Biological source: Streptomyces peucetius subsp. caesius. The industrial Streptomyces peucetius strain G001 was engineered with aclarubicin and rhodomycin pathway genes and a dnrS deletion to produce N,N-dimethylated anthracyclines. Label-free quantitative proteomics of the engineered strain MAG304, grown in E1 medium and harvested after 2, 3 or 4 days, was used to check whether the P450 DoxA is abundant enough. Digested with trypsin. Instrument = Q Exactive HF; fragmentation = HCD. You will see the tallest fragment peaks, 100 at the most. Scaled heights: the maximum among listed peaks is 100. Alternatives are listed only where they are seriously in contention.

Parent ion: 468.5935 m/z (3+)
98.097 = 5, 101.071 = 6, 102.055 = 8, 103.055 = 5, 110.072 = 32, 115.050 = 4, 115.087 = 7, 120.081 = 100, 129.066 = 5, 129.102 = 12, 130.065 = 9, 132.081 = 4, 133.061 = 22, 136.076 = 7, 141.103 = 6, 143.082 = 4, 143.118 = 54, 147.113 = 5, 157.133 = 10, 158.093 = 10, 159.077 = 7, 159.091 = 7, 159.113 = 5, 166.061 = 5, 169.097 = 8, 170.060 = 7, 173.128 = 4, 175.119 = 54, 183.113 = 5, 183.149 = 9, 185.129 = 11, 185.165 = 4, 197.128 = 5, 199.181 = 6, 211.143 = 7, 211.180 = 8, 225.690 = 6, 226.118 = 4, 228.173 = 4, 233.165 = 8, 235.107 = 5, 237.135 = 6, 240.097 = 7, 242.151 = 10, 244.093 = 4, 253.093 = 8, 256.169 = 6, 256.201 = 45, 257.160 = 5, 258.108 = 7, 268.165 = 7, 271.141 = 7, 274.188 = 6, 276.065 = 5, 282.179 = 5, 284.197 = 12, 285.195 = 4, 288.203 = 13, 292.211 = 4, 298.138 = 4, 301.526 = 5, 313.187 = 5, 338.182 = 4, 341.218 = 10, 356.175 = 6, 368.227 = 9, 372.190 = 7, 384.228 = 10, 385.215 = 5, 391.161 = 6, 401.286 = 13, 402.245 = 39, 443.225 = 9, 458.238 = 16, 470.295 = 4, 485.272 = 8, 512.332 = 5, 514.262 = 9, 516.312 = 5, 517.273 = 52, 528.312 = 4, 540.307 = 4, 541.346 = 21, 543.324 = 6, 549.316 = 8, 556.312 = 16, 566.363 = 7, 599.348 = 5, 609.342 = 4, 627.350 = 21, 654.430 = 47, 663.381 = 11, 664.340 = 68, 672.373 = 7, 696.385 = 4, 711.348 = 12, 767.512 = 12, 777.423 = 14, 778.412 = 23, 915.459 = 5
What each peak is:
y1 175.119
y2 274.188
y3 402.245
y4 517.273
y5 664.340
y6 777.423
b4 372.190
b5 485.272
b6 556.312
b7 627.350
y1-NH3 158.093
y2-NH3 257.160
y3-NH3 385.215
b2-H2O 226.118
b7-H2O 609.342
a6 528.312
a7 599.348
int GAI 242.151
int GAIA 313.187
int FDQ 391.161
imm. Q 101.071
imm. F 120.081
Candidates: {"DKGAIAALFDQVR": "99%"}
Mods: none | Chemical formula: C62H102N18O19 | Calculated monoisotopic mass: 1402.7569 Da | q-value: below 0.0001 | From protein: L,D-transpeptidase family protein (OGH68_22745, A0ABY6IAG3) | Location: 266-278 | Protein's organism: Streptomyces peucetius | Observed mass: 1402.759 Da